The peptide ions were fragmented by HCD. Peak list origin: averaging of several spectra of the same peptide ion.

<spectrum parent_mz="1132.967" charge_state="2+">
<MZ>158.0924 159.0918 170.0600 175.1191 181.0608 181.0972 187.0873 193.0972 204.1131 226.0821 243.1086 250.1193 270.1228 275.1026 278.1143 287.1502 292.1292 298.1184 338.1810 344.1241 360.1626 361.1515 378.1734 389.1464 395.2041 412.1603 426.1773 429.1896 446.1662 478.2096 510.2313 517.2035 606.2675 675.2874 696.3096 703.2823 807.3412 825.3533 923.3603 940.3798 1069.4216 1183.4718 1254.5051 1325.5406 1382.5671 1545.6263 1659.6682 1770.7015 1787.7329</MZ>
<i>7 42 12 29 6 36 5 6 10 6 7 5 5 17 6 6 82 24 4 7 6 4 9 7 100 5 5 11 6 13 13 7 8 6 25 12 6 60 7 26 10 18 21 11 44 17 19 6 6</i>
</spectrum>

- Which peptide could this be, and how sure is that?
    YQWQNYGAANEN(+0.98)EWDGYR (near certain, 99%)

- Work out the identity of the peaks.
  m/z 175.1191: y1 +R
m/z 338.1810: y2 +Y
m/z 395.2041: y3 +G
m/z 510.2313: y4 +D
m/z 696.3096: y5 +W
m/z 825.3533: y6 +E
m/z 1069.4216: y8 +EN(+0.98)
m/z 1183.4718: y9 +N
m/z 1254.5051: y10 +A
m/z 1382.5671: y12 +GA
m/z 1545.6263: y13 +Y
m/z 1659.6682: y14 +N
m/z 1787.7329: y15 +Q
m/z 292.1292: b2 +YQ
m/z 478.2096: b3 +W
m/z 606.2675: b4 +Q
m/z 158.0924: y1-17
m/z 378.1734: y3-17
m/z 807.3412: y6-18
m/z 1770.7015: y15-17
m/z 275.1026: b2-17
m/z 703.2823: b5-17
m/z 923.3603: b7-17
m/z 243.1086: internal QN
m/z 250.1193: internal NY-28
m/z 278.1143: internal NY
m/z 429.1896: internal WQN
m/z 159.0918: imm W

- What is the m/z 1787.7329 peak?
  m/z 1787.7329 is assigned as y15, that is, the last 15 residues (QNYGAANENEWDGYR), charge 1+.